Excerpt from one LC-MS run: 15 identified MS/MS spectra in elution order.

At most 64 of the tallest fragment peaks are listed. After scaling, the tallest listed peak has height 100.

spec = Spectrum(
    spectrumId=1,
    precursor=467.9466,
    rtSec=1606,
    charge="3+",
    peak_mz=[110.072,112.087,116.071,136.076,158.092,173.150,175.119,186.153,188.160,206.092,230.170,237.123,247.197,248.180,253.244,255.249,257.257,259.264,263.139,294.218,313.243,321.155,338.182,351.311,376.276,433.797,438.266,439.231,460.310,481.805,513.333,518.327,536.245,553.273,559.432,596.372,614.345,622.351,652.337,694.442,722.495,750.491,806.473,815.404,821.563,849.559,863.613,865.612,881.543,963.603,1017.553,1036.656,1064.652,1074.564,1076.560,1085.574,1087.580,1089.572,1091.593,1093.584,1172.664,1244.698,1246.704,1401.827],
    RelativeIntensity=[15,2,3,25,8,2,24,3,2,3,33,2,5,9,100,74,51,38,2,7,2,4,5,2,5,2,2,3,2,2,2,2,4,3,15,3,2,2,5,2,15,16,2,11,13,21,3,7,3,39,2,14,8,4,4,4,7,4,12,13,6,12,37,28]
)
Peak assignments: 175.119 y1, 338.182 y2, 439.231 y3, 553.273 y4, 652.337 y5, 815.404 y6, 294.218 b1++, 750.491 b2, 849.559 b3, 963.603 b4, 1064.652 b5, 158.092 y1-NH3, 321.155 y2-NH3, 536.245 y4-NH3, 559.432 a1, 722.495 a2, 821.563 a3, 1036.656 a5, 1401.827 p, 112.087 R-NH3 immonium, 136.076 Y immonium, 230.170 whole tag
Top hit: (tmt)-K(tmt)YVNTYR, very high, 99%

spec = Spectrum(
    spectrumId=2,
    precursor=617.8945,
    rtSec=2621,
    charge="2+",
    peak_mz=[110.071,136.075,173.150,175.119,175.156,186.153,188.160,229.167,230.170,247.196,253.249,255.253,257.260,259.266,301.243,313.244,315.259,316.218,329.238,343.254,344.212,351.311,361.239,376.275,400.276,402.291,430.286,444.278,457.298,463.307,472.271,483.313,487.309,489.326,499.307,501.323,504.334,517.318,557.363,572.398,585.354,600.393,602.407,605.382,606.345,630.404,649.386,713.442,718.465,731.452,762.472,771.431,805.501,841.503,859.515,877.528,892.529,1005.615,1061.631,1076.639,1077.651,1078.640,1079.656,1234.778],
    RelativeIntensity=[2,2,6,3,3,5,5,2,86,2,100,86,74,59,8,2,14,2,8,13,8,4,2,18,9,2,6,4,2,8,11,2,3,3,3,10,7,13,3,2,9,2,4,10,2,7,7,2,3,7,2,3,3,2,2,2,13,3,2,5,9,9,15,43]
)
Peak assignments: 376.275 y1, 504.334 y2, 605.382 y3, 718.465 y4, 805.501 y5, 892.529 y6, 343.254 b1, 430.286 b2, 517.318 b3, 630.404 b4, 731.452 b5, 859.515 b6, 487.309 y2-NH3, 499.307 b3-H2O, 713.442 b5-H2O, 841.503 b6-H2O, 315.259 a1, 402.291 a2, 489.326 a3, 602.407 a4, 1234.778 p, 230.170 whole tag
Top hit: (tmt)-ISSLTQK(tmt), very high, 99%

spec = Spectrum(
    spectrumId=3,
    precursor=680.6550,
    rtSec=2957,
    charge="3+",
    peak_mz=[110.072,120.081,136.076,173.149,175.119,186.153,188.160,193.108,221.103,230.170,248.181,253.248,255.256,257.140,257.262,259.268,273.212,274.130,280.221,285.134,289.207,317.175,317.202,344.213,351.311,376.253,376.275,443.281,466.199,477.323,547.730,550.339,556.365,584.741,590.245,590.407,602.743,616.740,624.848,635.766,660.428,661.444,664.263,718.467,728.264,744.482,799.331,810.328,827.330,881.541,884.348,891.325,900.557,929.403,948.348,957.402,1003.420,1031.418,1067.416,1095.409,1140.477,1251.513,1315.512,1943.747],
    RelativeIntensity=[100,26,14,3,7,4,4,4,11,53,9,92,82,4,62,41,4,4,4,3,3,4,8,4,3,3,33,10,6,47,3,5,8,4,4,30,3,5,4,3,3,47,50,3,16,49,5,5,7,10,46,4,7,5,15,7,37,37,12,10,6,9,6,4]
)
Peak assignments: 376.275 y1, 477.323 y2, 590.407 y3, 661.444 y4, 317.202 b1, 466.199 b2, 728.264 b4, 891.325 b5, 948.348 b6, 1095.409 b7, 616.740 b8++, 744.482 y5-CH4SO, 881.541 y6-CH4SO, 664.263 b4-CH4SO, 827.330 b5-CH4SO, 884.348 b6-CH4SO, 1031.418 b7-CH4SO, 1315.512 b9-CH4SO, 289.207 a1, 1067.416 a7, 110.072 H immonium, 120.081 F immonium, 136.076 Y immonium, 230.170 whole tag
Top hit: [+229.1629]-SC[+45.9877]M[+15.9949]DYGFHM[+15.9949]AITK[+229.1629], high, 90%

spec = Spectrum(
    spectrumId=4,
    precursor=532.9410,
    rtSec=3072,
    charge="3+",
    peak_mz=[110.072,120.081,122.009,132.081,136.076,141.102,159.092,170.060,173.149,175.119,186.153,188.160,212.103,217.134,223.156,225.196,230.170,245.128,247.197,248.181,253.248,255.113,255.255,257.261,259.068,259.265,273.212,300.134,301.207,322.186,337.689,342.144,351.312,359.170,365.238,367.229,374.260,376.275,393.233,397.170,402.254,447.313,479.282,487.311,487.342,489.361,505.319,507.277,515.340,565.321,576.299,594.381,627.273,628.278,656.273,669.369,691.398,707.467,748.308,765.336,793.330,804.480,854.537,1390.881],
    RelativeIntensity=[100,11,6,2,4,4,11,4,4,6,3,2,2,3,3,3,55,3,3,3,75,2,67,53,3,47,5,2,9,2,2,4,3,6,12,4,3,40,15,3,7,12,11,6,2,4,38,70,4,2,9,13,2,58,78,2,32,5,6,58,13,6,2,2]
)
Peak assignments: 376.275 y1, 505.319 y2, 691.398 y3, 804.480 y4, 393.233 b1, 507.277 b2, 656.273 b3, 793.330 b4, 397.170 b4++, 487.311 y2-H2O, 337.689 y3-NH3++, 365.238 a1, 479.282 a2, 628.278 a3, 765.336 a4, 110.072 H immonium, 136.076 Y immonium, 159.092 W immonium, 230.170 whole tag
Top hit: [+229.1629]-YNC[+45.9877]HLWEK[+229.1629], high, 90%

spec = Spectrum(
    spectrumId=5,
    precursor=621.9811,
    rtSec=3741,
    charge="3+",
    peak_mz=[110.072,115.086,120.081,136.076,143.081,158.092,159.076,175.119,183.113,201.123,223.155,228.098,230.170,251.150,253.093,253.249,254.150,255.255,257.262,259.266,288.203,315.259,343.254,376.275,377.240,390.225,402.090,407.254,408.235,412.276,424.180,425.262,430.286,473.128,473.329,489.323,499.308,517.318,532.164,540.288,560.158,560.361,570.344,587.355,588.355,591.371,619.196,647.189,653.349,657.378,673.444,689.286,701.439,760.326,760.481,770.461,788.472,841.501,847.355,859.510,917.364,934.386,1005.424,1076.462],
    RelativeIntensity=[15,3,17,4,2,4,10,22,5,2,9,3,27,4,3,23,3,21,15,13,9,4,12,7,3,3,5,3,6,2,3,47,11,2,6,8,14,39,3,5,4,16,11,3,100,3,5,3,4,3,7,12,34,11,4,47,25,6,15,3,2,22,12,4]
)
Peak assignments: 175.119 y1, 288.203 y2, 425.262 y3, 540.288 y4, 689.286 y5, 760.326 y6, 847.355 y7, 424.180 y7++, 934.386 y8, 1005.424 y9, 1076.462 y10, 343.254 b1, 430.286 b2, 517.318 b3, 588.355 b4, 701.439 b5, 788.472 b6, 859.510 b7, 158.092 y1-NH3, 407.254 y3-H2O, 408.235 y3-NH3, 917.364 y8-NH3, 412.276 b2-H2O, 499.308 b3-H2O, 570.344 b4-H2O, 770.461 b6-H2O, 841.501 b7-H2O, 315.259 a1, 489.323 a3, 560.361 a4, 673.444 a5, 760.481 a6, 115.086 AA-CO internal, 143.081 AA internal, 159.076 SA internal, 183.113 LS-H2O internal, 201.123 LS internal, 223.155 HI-CO internal, 251.150 HI internal, 253.093 DH internal, 402.090 C[+45.9877]DH internal, 473.128 AC[+45.9877]DH internal, 110.072 H immonium, 230.170 whole tag
Top hit: [+229.1629]-LSSALSAASSAC[+45.9877]DHIR, high, 90%

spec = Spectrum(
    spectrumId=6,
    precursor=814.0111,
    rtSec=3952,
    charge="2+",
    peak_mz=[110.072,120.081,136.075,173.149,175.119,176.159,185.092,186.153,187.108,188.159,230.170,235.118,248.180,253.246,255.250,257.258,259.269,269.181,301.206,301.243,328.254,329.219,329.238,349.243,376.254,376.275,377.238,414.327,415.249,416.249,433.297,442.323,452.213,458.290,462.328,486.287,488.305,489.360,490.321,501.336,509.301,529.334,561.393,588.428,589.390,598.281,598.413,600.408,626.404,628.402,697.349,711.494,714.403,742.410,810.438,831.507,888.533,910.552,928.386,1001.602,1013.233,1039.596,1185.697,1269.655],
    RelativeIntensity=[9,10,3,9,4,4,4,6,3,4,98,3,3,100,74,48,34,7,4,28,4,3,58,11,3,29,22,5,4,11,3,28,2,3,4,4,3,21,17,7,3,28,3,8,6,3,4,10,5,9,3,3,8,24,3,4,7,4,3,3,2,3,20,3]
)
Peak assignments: 376.275 y1, 489.360 y2, 588.428 y3, 831.507 y5, 888.533 y6, 1185.697 y9, 329.238 b1, 442.323 b2, 626.404 b4, 910.552 b7, 1039.596 b8, 301.243 a1, 414.327 a2, 598.413 a4, 598.281 PSIGNE internal, 230.170 whole tag
Top hit: (tmt)-VLPSIGNEVLK(tmt), very high, 99%

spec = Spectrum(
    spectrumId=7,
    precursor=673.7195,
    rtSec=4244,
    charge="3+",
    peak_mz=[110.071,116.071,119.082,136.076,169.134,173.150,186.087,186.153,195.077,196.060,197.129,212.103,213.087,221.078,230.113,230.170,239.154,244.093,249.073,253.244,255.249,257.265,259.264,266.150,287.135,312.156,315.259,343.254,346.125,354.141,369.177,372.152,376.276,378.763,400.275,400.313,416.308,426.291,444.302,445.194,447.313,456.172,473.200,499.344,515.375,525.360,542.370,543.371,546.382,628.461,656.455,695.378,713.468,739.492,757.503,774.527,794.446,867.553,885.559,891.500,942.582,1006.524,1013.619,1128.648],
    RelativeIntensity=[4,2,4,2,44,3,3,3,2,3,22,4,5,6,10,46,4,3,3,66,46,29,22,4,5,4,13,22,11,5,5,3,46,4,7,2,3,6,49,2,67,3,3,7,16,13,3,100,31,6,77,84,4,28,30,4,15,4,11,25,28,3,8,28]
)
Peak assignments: 376.276 y1, 447.313 y2, 546.382 y3, 695.378 y4, 794.446 y5, 891.500 y6, 1006.524 y7, 343.254 b1, 444.302 b2, 543.371 b3, 656.455 b4, 757.503 b5, 885.559 b6, 942.582 b7, 1013.619 b8, 1128.648 b9, 426.291 b2-H2O, 525.360 b3-H2O, 739.492 b5-H2O, 867.553 b6-H2O, 315.259 a1, 416.308 a2, 515.375 a3, 628.461 a4, 169.134 PV-CO internal, 186.087 QG internal, 197.129 PV internal, 212.103 TQ-H2O internal, 213.087 DP internal, 221.078 VC[+45.9877]-CO internal, 230.113 TQ internal, 244.093 GAD internal, 249.073 VC[+45.9877] internal, 287.135 TQG internal, 312.156 DPV internal, 346.125 PVC[+45.9877] internal, 372.152 QGAD internal, 445.194 PVC[+45.9877]V internal, 230.170 whole tag
Top hit: [+229.1629]-ITVITQGADPVC[+45.9877]VAK[+229.1629], high, 90%

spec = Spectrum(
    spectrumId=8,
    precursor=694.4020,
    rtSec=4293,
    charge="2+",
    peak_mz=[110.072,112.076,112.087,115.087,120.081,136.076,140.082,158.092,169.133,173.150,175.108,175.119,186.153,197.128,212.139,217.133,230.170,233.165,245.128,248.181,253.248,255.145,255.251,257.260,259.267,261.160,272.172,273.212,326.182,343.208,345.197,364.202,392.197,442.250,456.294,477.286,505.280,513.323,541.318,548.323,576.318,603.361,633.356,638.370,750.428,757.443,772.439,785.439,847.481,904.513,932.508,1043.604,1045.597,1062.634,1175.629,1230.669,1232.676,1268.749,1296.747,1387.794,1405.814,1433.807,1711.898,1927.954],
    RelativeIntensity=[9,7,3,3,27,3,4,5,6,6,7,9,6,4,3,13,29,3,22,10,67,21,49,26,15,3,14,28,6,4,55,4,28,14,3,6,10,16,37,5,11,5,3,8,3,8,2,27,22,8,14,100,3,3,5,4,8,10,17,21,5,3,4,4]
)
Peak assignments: 175.119 y1, 272.172 y2, 343.208 y3, 456.294 y4, 603.361 y5, 750.428 y6, 847.481 y7, 1043.604 y9, 345.197 b1, 442.250 b2, 541.318 b3, 638.370 b4, 785.439 b5, 932.508 b6, 1045.597 b7, 158.092 y1-NH3, 255.145 y2-NH3, 326.182 y3-NH3, 513.323 a3, 757.443 a5, 904.513 a6, 1387.794 p, 169.133 PV-CO internal, 197.128 PV internal, 217.133 PF-CO internal, 233.165 FL-CO internal, 245.128 PF internal, 261.160 FL internal, 392.197 PFF internal, 505.280 PFFL internal, 576.318 PFFLA internal, 112.087 R-NH3 immonium, 120.081 F immonium, 230.170 whole tag
Top hit: (tmt)-DPVPFFLAPR, very high, 99%

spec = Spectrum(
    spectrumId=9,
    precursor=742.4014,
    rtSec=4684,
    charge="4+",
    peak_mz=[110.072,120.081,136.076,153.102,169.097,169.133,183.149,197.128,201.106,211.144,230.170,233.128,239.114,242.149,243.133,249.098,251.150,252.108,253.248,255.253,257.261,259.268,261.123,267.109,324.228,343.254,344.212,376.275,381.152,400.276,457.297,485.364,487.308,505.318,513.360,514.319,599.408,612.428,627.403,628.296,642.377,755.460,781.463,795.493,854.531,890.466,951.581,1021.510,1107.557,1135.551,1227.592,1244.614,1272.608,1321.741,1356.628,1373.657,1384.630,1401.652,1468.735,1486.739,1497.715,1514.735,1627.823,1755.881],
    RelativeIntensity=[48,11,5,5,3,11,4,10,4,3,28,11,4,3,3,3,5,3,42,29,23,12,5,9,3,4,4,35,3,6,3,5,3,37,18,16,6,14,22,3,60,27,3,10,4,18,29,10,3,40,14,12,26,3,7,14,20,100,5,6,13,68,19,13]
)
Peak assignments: 376.275 y1, 505.318 y2, 642.377 y3, 755.460 y4, 854.531 y5, 951.581 y6, 343.254 b1, 400.276 b2, 513.360 b3, 612.428 b4, 890.466 b6, 1021.510 b7, 1135.551 b8, 1272.608 b9, 1401.652 b10, 1514.735 b11, 1627.823 b12, 1755.881 b13, 487.308 y2-H2O, 1321.741 y9-H2O, 628.296 b9-NH3++, 1384.630 b10-NH3, 1497.715 b11-NH3, 485.364 a3, 1107.557 a8, 1244.614 a9, 1373.657 a10, 1486.739 a11, 169.133 PV-CO internal, 197.128 PV internal, 233.128 PY-CO internal, 239.114 HE-CO internal, 242.149 LQ internal, 243.133 EL internal, 249.098 HE-H2O internal, 251.150 LH internal, 252.108 NH internal, 261.123 PY internal, 267.109 HE internal, 381.152 NHE internal, 110.072 H immonium, 136.076 Y immonium, 230.170 whole tag
Top hit: [+229.1629]-LGLVEC[+45.9877]MNHELLQPYPVLHEK[+229.1629], high, 90%

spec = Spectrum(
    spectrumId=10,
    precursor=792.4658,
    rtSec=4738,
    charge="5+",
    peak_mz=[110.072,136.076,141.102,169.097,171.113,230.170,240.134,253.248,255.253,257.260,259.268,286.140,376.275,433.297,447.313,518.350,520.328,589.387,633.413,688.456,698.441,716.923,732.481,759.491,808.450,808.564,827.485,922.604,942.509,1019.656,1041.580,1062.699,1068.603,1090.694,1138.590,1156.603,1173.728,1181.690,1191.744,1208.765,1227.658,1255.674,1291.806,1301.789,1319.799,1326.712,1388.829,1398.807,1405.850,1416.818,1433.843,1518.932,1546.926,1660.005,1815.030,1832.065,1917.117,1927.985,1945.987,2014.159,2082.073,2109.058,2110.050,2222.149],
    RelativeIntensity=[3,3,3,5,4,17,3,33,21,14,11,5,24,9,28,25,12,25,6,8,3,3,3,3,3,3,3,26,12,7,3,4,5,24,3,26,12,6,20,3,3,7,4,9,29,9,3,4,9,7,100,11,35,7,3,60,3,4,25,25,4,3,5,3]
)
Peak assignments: 376.275 y1, 447.313 y2, 518.350 y3, 589.387 y4, 688.456 y5, 759.491 y6, 1917.117 y15, 2014.159 y16, 808.564 b5, 922.604 b6, 1019.656 b7, 1090.694 b8, 1191.744 b9, 1319.799 b10, 1433.843 b11, 1546.926 b12, 1660.005 b13, 1832.065 b15, 1173.728 b9-H2O, 1301.789 b10-H2O, 1416.818 b11-NH3, 1815.030 b15-NH3, 1062.699 a8, 1291.806 a10, 1405.850 a11, 1518.932 a12, 141.102 PA-CO internal, 169.097 PA internal, 171.113 IG internal, 240.134 PAA internal, 286.140 IGD internal, 698.441 PAATK(tmt) internal, 827.485 PAATK(tmt)E internal, 230.170 whole tag
Top hit: (tmt)-RIPVINPATQNIIGDIPAATK(tmt)EDVDVAVAAAK(tmt), very high, 99%

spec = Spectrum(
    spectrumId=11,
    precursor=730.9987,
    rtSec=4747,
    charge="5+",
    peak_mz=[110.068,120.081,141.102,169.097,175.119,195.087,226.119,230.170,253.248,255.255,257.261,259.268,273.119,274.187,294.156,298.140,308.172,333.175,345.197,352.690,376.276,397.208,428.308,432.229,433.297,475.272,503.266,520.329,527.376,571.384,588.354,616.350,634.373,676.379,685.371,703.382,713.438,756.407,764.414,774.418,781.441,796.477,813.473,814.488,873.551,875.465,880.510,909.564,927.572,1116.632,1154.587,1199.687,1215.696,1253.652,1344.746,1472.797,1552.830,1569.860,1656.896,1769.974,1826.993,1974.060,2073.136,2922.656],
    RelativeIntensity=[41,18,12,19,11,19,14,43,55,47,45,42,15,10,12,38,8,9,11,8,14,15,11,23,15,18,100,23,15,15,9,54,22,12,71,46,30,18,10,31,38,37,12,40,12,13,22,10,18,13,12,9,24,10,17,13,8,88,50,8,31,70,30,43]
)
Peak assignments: 175.119 y1, 873.551 y5, 1116.632 y7, 1215.696 y8, 1344.746 y9, 1472.797 y10, 1569.860 y11, 1656.896 y12, 1769.974 y13, 1826.993 y14, 1974.060 y15, 2073.136 y16, 756.407 y18+++, 345.197 b1, 432.229 b2, 503.266 b3, 616.350 b4, 703.382 b5, 774.418 b6, 875.465 b7, 1552.830 y11-NH3, 685.371 b5-H2O, 1154.587 b10-H2O, 1253.652 b11-H2O, 475.272 a3, 588.354 a4, 141.102 PA-CO internal, 169.097 PA internal, 195.087 GH internal, 226.119 PQ internal, 294.156 GHV internal, 298.140 PAE internal, 308.172 LGH internal, 397.208 PAEV internal, 120.081 F immonium, 230.170 whole tag
Top hit: (tmt)-DSAISATPAEVLGHVFGLSPQEVNELK(tmt)NNR, very high, 99%

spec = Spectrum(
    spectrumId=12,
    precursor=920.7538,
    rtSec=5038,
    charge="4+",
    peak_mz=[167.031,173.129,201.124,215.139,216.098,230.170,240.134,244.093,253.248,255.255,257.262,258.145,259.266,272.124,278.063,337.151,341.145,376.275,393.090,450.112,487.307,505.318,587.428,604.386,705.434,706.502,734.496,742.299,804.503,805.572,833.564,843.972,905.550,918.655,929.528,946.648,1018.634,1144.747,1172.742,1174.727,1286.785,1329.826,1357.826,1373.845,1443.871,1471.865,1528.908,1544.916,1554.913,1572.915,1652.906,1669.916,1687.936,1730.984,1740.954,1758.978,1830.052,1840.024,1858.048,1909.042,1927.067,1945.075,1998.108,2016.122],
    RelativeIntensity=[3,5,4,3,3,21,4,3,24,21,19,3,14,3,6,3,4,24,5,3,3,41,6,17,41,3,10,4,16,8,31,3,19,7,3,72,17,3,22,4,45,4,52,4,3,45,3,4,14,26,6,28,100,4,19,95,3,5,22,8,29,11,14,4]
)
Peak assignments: 376.275 y1, 505.318 y2, 604.386 y3, 587.428 b1, 734.496 b2, 833.564 b3, 946.648 b4, 1172.742 b6, 1286.785 b7, 1357.826 b8, 1471.865 b9, 1572.915 b10, 1687.936 b11, 1758.978 b12, 1858.048 b13, 929.528 b13++, 1945.075 b14, 2016.122 b15, 487.307 y2-H2O, 1554.913 b10-H2O, 1669.916 b11-H2O, 1740.954 b12-H2O, 1840.024 b13-H2O, 1927.067 b14-H2O, 1998.108 b15-H2O, 706.502 a2, 805.572 a3, 918.655 a4, 1144.747 a6, 1329.826 a8, 1443.871 a9, 1544.916 a10, 1730.984 a12, 1830.052 a13, 173.129 LS-CO internal, 201.124 LS internal, 216.098 NT internal, 240.134 AVS-H2O internal, 244.093 EN internal, 258.145 AVS internal, 272.124 DGV internal, 278.063 C[+45.9877]Q internal, 341.145 PEN internal, 393.090 C[+45.9877]QD internal, 450.112 C[+45.9877]QDG internal, 230.170 whole tag
Top hit: [+229.1629]-K[+229.1629]FVLPENANTDAVSAVC[+45.9877]QDGVLSVNVEK[+229.1629], high, 90%

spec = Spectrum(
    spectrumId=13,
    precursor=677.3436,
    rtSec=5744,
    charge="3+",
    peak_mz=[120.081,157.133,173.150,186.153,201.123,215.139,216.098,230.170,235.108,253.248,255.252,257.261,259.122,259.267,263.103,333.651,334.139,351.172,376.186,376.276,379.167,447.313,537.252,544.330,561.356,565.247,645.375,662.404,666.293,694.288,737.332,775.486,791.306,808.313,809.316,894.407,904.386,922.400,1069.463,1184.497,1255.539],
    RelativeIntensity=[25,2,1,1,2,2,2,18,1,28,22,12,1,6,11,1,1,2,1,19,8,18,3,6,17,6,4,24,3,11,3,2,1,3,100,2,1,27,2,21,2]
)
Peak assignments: 376.276 y1, 447.313 y2, 561.356 y3, 662.404 y4, 775.486 y5, 379.167 b1, 565.247 b2, 694.288 b3, 809.316 b4, 922.400 b5, 1069.463 b6, 1184.497 b7, 1255.539 b8, 544.330 y3-NH3, 645.375 y4-NH3, 791.306 b4-H2O, 904.386 b5-H2O, 351.172 a1, 537.252 a2, 666.293 a3, 894.407 a5, 215.139 IT internal, 216.098 TN internal, 235.108 FD-CO internal, 263.103 FD internal, 334.139 FDA internal, 376.186 DIF internal, 120.081 F immonium, 230.170 whole tag
Top hit: [+229.1629]-C[+45.9877]WEDIFDAITNAK[+229.1629], high, 90%

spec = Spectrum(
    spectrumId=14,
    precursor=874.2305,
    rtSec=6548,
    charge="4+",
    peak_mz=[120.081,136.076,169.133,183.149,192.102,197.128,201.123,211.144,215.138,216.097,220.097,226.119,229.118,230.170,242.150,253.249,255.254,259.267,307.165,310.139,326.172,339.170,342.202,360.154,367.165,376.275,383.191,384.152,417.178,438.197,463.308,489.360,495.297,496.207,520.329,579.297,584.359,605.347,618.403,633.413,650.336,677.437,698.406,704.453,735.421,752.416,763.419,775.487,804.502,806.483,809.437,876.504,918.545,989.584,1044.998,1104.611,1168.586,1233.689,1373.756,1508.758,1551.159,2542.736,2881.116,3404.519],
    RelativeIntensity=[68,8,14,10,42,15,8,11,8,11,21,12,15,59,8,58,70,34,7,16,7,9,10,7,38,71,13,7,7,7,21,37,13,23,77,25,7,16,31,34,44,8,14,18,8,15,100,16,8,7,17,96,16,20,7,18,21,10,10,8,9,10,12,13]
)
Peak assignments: 376.275 y1, 463.308 y2, 520.329 y3, 633.413 y4, 704.453 y5, 775.487 y6, 579.297 b3, 650.336 b4, 763.419 b5, 876.504 b6, 989.584 b7, 1104.611 b8, 735.421 a5, 216.097 GGT internal, 242.150 AIG internal, 342.202 LLD internal, 383.191 PVAD internal, 136.076 Y immonium, 230.170 whole tag
Top hit: (tmt)-AYDALLLDAGGTLLQLTNPVADTYAAIGSK(tmt), high, 90%

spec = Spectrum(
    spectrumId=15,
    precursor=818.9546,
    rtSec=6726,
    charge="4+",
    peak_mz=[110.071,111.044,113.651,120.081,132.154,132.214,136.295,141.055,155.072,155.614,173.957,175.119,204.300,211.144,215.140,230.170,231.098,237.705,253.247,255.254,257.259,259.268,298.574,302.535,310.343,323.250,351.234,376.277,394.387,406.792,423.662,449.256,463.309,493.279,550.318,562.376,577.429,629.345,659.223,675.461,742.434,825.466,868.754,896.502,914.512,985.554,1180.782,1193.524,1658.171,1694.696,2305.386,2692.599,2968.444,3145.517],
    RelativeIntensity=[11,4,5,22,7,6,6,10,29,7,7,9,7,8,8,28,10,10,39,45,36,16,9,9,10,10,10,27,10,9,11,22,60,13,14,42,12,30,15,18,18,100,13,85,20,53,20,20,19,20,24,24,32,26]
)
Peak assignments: 376.277 y1, 463.309 y2, 562.376 y3, 675.461 y4, 629.345 b4, 742.434 b5, 914.512 b7, 985.554 b8, 825.466 b6-H2O, 896.502 b7-H2O, 230.170 whole tag
Top hit: (tmt)-QAEAITAAITEVLNDSLENVSQALVSK(tmt), high, 90%

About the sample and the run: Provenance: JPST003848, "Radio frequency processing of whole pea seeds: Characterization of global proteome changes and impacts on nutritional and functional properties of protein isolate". Sample from Lathyrus oleraceus subsp. oleraceus. Conditions of this sample: material: seed protein isolate. enzyme=trypsin. Instrument | Q Exactive.